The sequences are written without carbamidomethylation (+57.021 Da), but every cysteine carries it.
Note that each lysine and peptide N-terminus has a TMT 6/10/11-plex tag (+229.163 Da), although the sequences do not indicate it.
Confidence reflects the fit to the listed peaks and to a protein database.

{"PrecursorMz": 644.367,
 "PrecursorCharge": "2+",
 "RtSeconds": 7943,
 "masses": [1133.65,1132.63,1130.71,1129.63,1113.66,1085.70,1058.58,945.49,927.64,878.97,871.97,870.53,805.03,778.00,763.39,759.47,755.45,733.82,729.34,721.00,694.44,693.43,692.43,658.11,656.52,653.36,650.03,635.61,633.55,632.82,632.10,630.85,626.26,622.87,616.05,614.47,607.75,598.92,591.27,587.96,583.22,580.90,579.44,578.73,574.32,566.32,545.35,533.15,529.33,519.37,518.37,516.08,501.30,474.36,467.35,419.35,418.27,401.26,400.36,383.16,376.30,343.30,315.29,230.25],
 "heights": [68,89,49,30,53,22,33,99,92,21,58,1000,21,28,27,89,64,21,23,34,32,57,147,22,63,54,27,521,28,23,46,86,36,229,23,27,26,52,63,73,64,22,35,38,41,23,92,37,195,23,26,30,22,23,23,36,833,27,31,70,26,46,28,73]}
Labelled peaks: 418.27 y3 +GWR, 759.47 y6 +LLD, 945.49 y8 +GE, 343.30 b1 +L, 400.36 b2 +G, 529.33 b3 +E, 755.45 b5 +LL, 870.53 b6 +D, 927.64 b7 +G, 1113.66 b8 +W, 315.29 a1, 501.30 a3, 614.47 a4, 635.61 parent-H2O^2, 419.35 y3 iso1
Putative IDs:
1) LGELLDGWR | 99%
Calculated monoisotopic mass: 1286.7186 Da
Bond coverage: 7 of 8
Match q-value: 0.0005
Protein: CUB domain-containing protein (PAPYR_2876, A0ABQ8UPA6)
Organism: Paratrimastix pyriformis
Neutral mass: 1286.719 Da

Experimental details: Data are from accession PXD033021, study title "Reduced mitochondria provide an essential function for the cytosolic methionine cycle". Sample source (organism): Paratrimastix pyriformis. Experimental condition: material: cells; tmt channels: differential centrifugation subcellular fractions (LOPIT). Digest: trypsin. Acquired on Orbitrap Fusion with CID. Fragment masses are of low resolution, good to about 0.5 m/z.